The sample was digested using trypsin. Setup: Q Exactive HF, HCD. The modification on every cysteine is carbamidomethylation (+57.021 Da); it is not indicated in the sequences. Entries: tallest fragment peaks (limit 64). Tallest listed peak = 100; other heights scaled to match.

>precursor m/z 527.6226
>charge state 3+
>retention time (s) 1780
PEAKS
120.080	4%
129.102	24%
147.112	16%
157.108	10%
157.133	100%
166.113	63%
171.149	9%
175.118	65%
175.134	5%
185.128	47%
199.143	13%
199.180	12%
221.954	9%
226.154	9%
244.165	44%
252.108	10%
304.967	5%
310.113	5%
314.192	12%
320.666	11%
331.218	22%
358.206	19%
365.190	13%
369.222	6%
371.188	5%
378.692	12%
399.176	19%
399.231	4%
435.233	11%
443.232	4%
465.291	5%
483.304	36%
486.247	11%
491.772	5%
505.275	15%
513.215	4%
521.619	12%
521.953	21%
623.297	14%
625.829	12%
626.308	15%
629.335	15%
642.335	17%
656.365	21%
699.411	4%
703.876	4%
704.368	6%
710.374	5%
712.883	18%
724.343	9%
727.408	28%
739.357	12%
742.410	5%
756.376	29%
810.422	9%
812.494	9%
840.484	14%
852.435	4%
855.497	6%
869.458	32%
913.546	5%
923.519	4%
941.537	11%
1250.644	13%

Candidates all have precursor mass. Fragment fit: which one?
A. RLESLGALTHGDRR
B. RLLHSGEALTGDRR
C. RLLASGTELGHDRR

A.

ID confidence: 99%
What each peak is: y1 +R at 175.118; y2 +R at 331.218; y2++ at 166.113; y5++ +HGD at 320.666; y6++ +T at 371.188; y13++ at 712.883; b3 +RLE at 399.231; b6 +SLG at 656.365; b7 +A at 727.408; b8 +L at 840.484; b9 +T at 941.537; b12 +HGD at 1250.644; b12++ at 625.829; b13++ +R at 703.876; y1-H2O at 157.108; y2-NH3 at 314.192; y4-NH3 at 486.247; y5-NH3 at 623.297; y6-NH3 at 724.343; y13-NH3++ at 704.368; b7-NH3 at 710.374; b9-H2O at 923.519; a7 at 699.411; a8 at 812.494; a9 at 913.546; precursor-H2O+++ at 521.619; precursor-NH3+++ at 521.953; int HGD at 310.113